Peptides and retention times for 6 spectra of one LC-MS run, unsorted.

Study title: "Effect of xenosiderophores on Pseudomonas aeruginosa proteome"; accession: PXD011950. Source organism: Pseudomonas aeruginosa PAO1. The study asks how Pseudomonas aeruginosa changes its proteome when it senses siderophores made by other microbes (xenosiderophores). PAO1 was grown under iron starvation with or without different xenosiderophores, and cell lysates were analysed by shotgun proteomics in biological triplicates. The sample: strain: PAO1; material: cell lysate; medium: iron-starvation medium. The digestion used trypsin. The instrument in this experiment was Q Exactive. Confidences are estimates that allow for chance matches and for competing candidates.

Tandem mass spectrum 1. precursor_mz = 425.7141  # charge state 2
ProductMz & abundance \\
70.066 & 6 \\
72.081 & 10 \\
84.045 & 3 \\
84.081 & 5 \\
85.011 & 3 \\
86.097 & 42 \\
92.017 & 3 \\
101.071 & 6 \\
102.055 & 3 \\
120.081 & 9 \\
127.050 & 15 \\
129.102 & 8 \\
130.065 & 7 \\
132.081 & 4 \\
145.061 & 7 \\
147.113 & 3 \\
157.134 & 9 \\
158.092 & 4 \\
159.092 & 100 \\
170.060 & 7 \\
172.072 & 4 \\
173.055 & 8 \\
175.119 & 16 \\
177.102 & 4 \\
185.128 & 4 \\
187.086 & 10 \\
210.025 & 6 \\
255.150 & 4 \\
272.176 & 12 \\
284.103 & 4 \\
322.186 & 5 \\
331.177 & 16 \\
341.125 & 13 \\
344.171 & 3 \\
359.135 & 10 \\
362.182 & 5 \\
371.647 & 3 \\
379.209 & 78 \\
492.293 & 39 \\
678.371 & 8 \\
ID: GDWIGFR, 0.99
Peak annotations: 175.119: y1 | 322.186: y2 | 379.209: y3 | 492.293: y4 | 678.371: y5 | 173.055: b2 | 359.135: b3 | 158.092: y1-NH3 | 362.182: y3-NH3 | 331.177: y5-NH3++ | 341.125: b3-H2O | 145.061: a2 | 86.097: Imm-L/I | 120.081: Imm-F | 159.092: Imm-W
Retention time: 92.4 min

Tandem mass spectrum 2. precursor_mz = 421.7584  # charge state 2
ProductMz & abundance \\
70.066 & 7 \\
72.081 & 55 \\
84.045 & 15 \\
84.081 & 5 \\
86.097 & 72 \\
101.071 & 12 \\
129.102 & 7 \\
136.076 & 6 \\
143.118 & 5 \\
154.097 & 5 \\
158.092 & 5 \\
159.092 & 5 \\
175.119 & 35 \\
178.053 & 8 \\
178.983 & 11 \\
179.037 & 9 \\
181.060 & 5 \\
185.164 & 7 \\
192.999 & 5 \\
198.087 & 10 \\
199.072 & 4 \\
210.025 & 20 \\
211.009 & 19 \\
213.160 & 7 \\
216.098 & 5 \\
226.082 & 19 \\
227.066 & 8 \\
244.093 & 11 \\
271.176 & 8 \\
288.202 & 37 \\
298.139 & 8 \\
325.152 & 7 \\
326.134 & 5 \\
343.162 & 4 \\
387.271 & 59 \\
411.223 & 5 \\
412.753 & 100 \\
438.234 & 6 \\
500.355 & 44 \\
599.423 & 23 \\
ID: QDVLVLR, 0.99
Peak annotations: 175.119: y1 | 288.202: y2 | 387.271: y3 | 500.355: y4 | 599.423: y5 | 244.093: b2 | 343.162: b3 | 158.092: y1-NH3 | 271.176: y2-NH3 | 226.082: b2-H2O | 227.066: b2-NH3 | 325.152: b3-H2O | 326.134: b3-NH3 | 438.234: b4-H2O | 101.071: a1 | 216.098: a2 | 412.753: prec-H2O++ | 185.164: VL-CO internal | 213.160: VL internal | 72.081: Imm-V | 84.045: Imm-Q-NH3 | 86.097: Imm-L/I
Retention time: 72.5 min

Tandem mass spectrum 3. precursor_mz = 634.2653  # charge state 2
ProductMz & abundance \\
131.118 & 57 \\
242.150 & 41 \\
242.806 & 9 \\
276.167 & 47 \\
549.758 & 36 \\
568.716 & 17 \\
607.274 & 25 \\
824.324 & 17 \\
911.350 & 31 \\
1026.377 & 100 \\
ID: LQDSGC(+57.02)TDDTR, 0.99
Peak annotations: 276.167: y2 | 607.274: y5 | 824.324: y7 | 911.350: y8 | 1026.377: y9 | 242.150: b2 | 568.716: y10-H2O++
Retention time: 27.4 min

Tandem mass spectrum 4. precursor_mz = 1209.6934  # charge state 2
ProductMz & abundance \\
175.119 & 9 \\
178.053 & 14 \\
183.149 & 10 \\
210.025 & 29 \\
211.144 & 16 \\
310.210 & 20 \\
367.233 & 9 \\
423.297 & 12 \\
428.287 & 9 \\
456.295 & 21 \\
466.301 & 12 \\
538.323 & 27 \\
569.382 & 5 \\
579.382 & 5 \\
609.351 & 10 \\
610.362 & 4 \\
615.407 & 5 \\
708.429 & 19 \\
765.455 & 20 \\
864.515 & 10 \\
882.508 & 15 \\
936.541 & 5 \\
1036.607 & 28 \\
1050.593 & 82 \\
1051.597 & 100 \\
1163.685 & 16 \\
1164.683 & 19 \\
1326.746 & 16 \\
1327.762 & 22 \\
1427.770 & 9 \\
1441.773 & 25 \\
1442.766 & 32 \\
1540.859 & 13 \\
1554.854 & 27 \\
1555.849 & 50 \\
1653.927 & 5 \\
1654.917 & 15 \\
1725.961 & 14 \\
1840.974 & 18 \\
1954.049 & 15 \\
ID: GVPLVLDAVIDYLPAPSEIPAIR, 0.90
Peak annotations: 175.119: y1 | 456.295: y4 | 569.382: y5 | 882.508: y8 | 1050.593: y10 | 1163.685: y11 | 1326.746: y12 | 1441.773: y13 | 1554.854: y14 | 1653.927: y15 | 367.233: b4 | 466.301: b5 | 579.382: b6 | 765.455: b8 | 864.515: b9 | 423.297: PLVL internal | 538.323: PLVLD internal | 1051.597: y10 isotope | 1164.683: y11 isotope | 1442.766: y13 isotope | 1555.849: y14 isotope
Retention time: 131.3 min

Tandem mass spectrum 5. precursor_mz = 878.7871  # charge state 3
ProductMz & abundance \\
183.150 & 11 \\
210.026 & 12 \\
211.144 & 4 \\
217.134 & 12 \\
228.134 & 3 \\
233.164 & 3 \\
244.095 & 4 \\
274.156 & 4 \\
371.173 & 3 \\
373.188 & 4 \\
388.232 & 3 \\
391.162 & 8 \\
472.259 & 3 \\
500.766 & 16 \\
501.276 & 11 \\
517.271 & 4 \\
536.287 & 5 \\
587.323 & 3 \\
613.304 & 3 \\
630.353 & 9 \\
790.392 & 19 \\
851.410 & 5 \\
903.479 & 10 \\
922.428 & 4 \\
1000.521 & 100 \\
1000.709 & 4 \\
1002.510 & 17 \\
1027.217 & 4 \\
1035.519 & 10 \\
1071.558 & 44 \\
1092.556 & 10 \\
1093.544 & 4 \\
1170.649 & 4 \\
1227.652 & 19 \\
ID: LFNEFAELAGPFAGVAPLC(+57.02)LENVR, 0.99
Peak annotations: 388.232: y3 | 517.271: y4 | 630.353: y5 | 790.392: y6 | 903.479: y7 | 1000.521: y8 | 500.766: y8++ | 1071.558: y9 | 536.287: y9++ | 1170.649: y10 | 1227.652: y11 | 851.410: b7 | 1035.519: b9 | 1092.556: b10 | 233.164: a2 | 183.150: PL-CO internal | 211.144: PL internal | 228.134: AGV internal | 244.095: NE internal | 371.173: PLC(+57.02) internal | 373.188: AGPF internal | 391.162: FNE internal | 472.259: PFAGV internal | 613.304: PLC(+57.02)LE internal
Retention time: 130.4 min

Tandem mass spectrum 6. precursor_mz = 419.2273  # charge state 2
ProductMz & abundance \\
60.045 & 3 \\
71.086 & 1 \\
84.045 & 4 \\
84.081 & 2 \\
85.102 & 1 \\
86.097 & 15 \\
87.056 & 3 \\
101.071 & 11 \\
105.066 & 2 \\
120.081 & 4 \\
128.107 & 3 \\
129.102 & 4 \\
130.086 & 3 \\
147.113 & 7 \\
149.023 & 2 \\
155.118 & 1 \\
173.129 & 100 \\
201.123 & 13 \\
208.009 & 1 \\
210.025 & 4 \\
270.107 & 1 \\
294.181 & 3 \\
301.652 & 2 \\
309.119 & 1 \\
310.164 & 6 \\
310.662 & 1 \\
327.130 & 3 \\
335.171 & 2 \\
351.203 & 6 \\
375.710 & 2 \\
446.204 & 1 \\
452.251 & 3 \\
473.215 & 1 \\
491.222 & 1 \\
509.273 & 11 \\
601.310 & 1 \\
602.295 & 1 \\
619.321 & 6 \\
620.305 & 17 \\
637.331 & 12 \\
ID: SIQGTGFK, 0.99
Peak annotations: 147.113: y1 | 294.181: y2 | 351.203: y3 | 452.251: y4 | 509.273: y5 | 637.331: y6 | 375.710: y7++ | 201.123: b2 | 129.102: y1-H2O | 130.086: y1-NH3 | 619.321: y6-H2O | 620.305: y6-NH3 | 310.164: y6-H2O++ | 60.045: a1 | 173.129: a2 | 84.045: Imm-Q-NH3 | 84.081: Imm-K-NH3 | 86.097: Imm-L/I | 101.071: Imm-Q | 120.081: Imm-F
Retention time: 43.0 min